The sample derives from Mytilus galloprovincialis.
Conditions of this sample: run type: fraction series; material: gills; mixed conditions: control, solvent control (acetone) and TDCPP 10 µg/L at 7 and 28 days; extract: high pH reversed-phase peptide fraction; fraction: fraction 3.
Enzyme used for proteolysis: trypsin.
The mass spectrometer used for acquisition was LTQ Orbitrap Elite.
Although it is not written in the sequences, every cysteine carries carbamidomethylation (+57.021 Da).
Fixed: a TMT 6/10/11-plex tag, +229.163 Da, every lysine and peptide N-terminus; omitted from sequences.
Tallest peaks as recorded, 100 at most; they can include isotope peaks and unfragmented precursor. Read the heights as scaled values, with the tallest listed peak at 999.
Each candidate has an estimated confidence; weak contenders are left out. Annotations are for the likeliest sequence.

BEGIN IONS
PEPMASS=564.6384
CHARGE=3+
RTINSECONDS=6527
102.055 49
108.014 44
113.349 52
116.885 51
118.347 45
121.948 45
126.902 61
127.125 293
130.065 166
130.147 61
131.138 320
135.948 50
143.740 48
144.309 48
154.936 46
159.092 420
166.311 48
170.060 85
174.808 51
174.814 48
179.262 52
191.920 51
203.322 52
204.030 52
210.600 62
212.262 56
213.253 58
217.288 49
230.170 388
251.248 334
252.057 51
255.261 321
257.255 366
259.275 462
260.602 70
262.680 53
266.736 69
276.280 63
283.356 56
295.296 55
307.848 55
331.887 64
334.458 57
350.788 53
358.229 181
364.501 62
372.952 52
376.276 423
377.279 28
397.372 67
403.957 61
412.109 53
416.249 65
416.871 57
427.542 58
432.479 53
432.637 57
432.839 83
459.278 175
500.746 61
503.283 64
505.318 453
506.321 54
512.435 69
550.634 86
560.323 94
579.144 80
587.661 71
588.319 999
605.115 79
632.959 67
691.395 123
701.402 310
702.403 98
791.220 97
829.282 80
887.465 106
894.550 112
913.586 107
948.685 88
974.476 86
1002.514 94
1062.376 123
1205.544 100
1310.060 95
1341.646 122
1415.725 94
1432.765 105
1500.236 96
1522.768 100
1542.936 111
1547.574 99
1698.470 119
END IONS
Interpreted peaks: b3 = 588.319; y2 = 505.318; y1 = 376.276; imm(W) = 159.092; cleaved tag = 230.170; reporter ion = 131.138; b4 = 701.402; reporter ion = 127.125; b1 = 358.229; b2 = 459.278; y3 = 691.395; b6 = 887.465; b4 M+1 = 702.403; a3 = 560.323; y6-NH3 = 974.476; reporter ion = 130.147; y2 M+1 = 506.321; imm(E) = 102.055; y1 M+1 = 377.279
Match: QTEIADNWEK [0.99]
Chemical formula: C69[13C]8H120N16[15N]2O24; Calculated monoisotopic mass: 1690.8932 Da; Precursor error: +0.1 ppm; Cleavages seen: 8 of 9; From protein: Spectrin alpha (MGAL_10B045158, A0A8B6D810); Species: Mytilus galloprovincialis